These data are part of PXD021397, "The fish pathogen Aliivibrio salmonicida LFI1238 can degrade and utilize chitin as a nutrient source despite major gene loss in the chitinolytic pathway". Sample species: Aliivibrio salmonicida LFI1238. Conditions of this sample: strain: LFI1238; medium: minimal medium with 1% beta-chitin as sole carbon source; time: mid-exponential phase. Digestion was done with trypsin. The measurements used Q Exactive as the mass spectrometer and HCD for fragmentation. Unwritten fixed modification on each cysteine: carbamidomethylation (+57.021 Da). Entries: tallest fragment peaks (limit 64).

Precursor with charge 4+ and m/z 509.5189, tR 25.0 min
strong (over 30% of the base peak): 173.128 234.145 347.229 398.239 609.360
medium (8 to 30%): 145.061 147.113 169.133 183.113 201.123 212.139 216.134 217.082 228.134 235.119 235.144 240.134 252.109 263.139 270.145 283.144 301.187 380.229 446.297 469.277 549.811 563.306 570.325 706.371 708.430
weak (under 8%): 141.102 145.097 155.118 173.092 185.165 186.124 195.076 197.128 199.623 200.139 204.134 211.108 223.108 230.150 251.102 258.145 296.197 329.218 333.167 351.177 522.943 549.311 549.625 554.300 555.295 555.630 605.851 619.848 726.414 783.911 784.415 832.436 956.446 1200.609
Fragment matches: 147.113 is y(1) +K, 234.145 is y(2) +S, 347.229 is y(3) +L, 446.297 is y(4) +V, 609.360 is y(5) +Y, 708.430 is y(6) +V, 1200.609 is y(10), 783.911 is y(13)²⁺ +HTK, 522.943 is y(13)³⁺, 832.436 is y(14)²⁺ +P, 555.295 is y(14)³⁺, 145.061 is b(2) +GS, 258.145 is b(3) +I, 216.134 is y(2)-H2O, 329.218 is y(3)-H2O, 706.371 is y(12)-H2O²⁺, 240.134 is b(3)-H2O, 230.150 is a(3), 555.630 is y(14)³⁺ isotope, 784.415 is y(13)²⁺ isotope
Top candidate: GSINPHTKFESEVYVLSK - confident, 99%
Theoretical neutral mass: 2034.0422 Da
Share of listed intensity explained: 37%
Cleavages seen: 11 of 17
Residues the ladder does not order: G1-S2, H6-K8, F9-E12
Probably co-isolated: HNVTKPVVSYIAGVTAPPGK (4+), giving 204.134 is y(2), 252.109 is b(2), 301.187 is y(3), 351.177 is b(3), 398.239 is y(4), 469.277 is y(5), 570.325 is y(6), 726.414 is y(8)